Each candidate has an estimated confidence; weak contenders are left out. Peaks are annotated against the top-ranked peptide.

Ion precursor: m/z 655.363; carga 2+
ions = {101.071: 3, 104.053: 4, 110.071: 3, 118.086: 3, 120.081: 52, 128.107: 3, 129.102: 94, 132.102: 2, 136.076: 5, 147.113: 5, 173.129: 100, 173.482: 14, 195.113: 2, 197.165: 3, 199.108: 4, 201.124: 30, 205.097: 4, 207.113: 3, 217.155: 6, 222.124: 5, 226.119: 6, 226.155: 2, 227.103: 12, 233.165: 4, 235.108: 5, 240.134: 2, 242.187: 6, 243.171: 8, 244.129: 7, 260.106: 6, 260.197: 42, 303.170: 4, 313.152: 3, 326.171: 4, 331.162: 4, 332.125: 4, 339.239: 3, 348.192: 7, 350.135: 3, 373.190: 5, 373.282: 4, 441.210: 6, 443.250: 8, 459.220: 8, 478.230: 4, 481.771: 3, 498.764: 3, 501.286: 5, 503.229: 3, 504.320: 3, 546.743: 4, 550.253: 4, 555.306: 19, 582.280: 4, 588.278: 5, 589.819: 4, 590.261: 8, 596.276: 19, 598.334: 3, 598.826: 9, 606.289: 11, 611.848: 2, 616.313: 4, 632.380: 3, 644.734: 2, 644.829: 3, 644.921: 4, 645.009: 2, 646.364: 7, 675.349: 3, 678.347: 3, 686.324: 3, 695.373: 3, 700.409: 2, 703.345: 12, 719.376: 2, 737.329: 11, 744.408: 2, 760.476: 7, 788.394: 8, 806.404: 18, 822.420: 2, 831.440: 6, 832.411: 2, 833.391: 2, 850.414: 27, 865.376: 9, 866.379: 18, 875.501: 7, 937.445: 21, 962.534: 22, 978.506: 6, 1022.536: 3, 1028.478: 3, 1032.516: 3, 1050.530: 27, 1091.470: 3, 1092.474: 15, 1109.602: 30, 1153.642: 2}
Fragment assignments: y1 +L 132.102, y2 +K 260.197, y3 +I 373.282, y4 +M 504.320, y5 +Q 632.380, y6 +K 760.476, y7 +D 875.501, y8 +S 962.534, y8(2+) 481.771, y9 +F 1109.602, y9(2+) 555.306, y10(2+) +L 611.848, b2 +SL 201.124, b3 +F 348.192, b5 +SD 550.253, b6 +K 678.347, b7 +Q 806.404, b8 +M 937.445, b9 +I 1050.530, b10(2+) +K 589.819, y2-18 242.187, y2-17 243.171, b6-17(2+) 331.162, b7-18 788.394, b9-18 1032.516, a2 173.129, a9 1022.536, parent-18(2+) 646.364, internal-FS-28 207.113, internal-FS 235.108, internal-DK 244.129, internal-QM 260.106, internal-FSD-18 332.125, internal-FSD 350.135, internal-QMI 373.190, internal-SDKQ 459.220, internal-FSDK 478.230, internal-KQMI 501.286, internal-DKQM 503.229, imm(Q) 101.071, imm(M) 104.053, imm(F) 120.081
Assignment: SLFSDKQMIKL - 0.99
Monoisotopic mass: 1308.7112 Da
Intensity explained: 55%
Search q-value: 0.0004
From protein: DNA replication licensing factor MCM4 (MCM4, P33991)
Protein positions: 344-354
Species: Homo sapiens
Neutral mass: 1308.711 Da

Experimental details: This sample is of Homo sapiens origin. Experimental condition: run type: fraction series; strain: SK-N-MC expressing HLA-A*02:01; material: cells; health: Ewing sarcoma; treatment: interferon gamma; dose: 100 IU/mL; time: 24 h; extract: HLA class I peptides (bb7.2 immunoprecipitation); fraction: 7. The workflow contained no protease digestion step. Instrument and fragmentation method: Orbitrap Fusion, HCD.